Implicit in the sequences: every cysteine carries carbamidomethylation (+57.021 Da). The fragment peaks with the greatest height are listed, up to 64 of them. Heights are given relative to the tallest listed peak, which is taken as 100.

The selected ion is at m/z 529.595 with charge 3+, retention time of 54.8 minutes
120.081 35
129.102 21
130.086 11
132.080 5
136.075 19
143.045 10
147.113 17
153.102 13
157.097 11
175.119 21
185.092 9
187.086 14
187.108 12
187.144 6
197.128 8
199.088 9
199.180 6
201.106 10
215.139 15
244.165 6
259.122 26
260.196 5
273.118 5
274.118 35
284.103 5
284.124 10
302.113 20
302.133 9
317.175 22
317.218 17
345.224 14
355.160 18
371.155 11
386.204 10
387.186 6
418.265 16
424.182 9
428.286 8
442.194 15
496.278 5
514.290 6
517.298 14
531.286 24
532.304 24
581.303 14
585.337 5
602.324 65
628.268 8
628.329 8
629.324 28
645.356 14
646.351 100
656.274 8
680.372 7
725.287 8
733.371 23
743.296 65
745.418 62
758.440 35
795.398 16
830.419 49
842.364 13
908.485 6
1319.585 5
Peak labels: 147.11: y1; 260.20: y2; 317.22: y3; 418.27: y4; 532.30: y5; 646.35: y6; 745.42: y7; 185.09: b2; 371.16: b4; 442.19: b5; 628.27: b6; 743.30: b7; 842.36: b8; 129.10: y1-H2O; 130.09: y1-NH3; 629.32: y6-NH3; 424.18: b5-H2O; 725.29: b7-H2O; 157.10: a2; 273.12: internal NTG; 284.12: internal PGE; 355.16: internal PGEA; 386.20: internal NTGL
Suggested sequence: SPGEAWDVVNNTGLK, probability 99%
Mods: none
Molecular formula: C69H107N19O24
Calculated mass: 1585.7736 Da
From protein: Dehydrogenase/reductase SDR family member 1 (A0A5K4F1L1)
Taxon: Schistosoma mansoni
Order not shown by the fragments: S1-P2, G3-E4
Likely interfering peptide: LTEAVIEPMAGEGLR, charge 3, m/z 529.28; its peaks: 175.12: y1; 215.14: b2; 345.22: y3; 531.29: y5; 602.32: y6; 830.42: y8

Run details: Origin (species): Schistosoma mansoni. Sample conditions: material: esophageal fragment of adult worm; time: adult, 45 days after mouse infection. The sample was digested using trypsin. The measurements were made on Q Exactive HF.